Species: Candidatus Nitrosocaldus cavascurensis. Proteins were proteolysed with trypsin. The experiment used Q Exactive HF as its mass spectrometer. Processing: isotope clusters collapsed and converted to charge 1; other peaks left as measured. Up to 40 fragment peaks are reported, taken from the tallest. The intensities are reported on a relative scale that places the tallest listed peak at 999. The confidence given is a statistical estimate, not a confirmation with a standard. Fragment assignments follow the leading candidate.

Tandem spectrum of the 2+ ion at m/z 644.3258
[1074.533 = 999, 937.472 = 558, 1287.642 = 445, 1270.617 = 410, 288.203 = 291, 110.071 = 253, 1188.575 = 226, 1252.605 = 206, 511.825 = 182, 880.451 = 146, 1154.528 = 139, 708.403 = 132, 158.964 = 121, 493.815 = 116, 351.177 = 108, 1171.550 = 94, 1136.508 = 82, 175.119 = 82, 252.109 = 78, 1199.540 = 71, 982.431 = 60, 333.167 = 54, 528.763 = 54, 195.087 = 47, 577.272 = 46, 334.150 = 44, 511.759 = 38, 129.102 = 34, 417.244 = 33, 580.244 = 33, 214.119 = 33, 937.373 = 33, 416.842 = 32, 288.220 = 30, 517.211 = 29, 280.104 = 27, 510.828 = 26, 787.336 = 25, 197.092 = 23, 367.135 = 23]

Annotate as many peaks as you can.
175.12 is y_1 +R; 288.20 is y_2 +I; 417.24 is y_3 +E; 708.40 is y_5 +YK; 880.45 is y_7 +GD; 937.47 is y_8 +G; 1074.53 is y_9 +H; 1188.58 is y_10 +N; 214.12 is b_2 +VN; 351.18 is b_3 +H; 580.24 is b_6 +GGD; 528.76 is y_9-H2O^2; 1171.55 is y_10-NH3; 197.09 is b_2-NH3; 333.17 is b_3-H2O; 334.15 is b_3-NH3; 982.43 is b_9-H2O; 1287.64 is precursor; 195.09 is internal HG; 252.11 is internal NH; 367.14 is internal HGGD; 110.07 is immonium H

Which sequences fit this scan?
VNHGGDYKEIR
Probability: 0.99